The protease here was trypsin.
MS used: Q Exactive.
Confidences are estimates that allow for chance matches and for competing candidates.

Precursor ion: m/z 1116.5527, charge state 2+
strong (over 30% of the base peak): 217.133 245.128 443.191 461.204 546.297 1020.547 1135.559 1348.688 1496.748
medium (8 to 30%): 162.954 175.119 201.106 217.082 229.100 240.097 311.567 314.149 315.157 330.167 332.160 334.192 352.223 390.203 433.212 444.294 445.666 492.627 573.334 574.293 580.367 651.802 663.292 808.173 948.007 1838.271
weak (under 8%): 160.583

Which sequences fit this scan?
PFSELYFNVDNGYLEGLVR, probability 99%

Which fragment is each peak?
1020.547 y9; 217.133 a2; 1348.688 y12; 245.128 b2; 443.191 b4-H2O; 461.204 b4; 332.160 b3; 444.294 y4; 314.149 b3-H2O; 175.119 y1; 217.082 internal-SE; 573.334 y5; 574.293 b5; 433.212 a4; 330.167 internal-SEL